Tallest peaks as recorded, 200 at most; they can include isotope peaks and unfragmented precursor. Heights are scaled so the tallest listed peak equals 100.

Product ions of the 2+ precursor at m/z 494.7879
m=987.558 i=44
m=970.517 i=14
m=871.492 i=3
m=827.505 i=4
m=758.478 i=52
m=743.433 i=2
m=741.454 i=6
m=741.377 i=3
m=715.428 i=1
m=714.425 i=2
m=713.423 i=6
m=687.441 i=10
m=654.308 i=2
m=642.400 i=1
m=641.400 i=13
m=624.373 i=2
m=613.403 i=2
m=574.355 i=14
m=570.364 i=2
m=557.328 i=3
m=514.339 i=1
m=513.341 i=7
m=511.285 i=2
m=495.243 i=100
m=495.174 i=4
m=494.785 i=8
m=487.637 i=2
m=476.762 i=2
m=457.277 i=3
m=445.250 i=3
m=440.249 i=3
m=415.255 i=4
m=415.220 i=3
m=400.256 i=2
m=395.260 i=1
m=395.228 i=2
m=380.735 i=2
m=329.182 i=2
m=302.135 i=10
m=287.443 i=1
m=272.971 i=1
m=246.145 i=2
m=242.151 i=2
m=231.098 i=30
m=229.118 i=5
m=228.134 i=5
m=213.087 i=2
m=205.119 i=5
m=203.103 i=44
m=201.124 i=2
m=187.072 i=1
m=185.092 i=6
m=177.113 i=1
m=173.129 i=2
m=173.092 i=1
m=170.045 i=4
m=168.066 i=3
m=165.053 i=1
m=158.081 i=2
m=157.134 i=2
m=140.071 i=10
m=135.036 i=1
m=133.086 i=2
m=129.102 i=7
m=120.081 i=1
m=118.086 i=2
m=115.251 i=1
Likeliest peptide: TEAIKSLQV
Certainty: 99%
Mods: none
Formula: C43H77N11O15
Precursor error: +1.2 ppm
Share of listed intensity explained: 43%
Cleavages seen: 5 of 8
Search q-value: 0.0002
From protein: 40-kDa huntingtin-associated protein (F8A1, P23610)
Position in protein: 334-342
Assigned peaks: 118.086 y1, 246.145 y2, 574.355 y5, 687.441 y6, 758.478 y7, 231.098 b2, 302.135 b3, 415.220 b4, 743.433 b7, 871.492 b8, 228.134 y2-H2O, 229.118 y2-NH3, 557.328 y5-NH3, 741.454 y7-NH3, 213.087 b2-H2O, 203.103 a2, 494.785 precursor++, 173.129 internal SL-CO, 201.124 internal SL, 242.151 internal LQ, 329.182 internal SLQ, 400.256 internal AIKS, 457.277 internal KSLQ

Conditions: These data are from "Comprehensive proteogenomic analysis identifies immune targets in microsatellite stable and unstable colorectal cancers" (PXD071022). Taxon: Homo sapiens. There was no protease digestion in this experiment. Measurements were performed with Orbitrap Ascend as the instrument.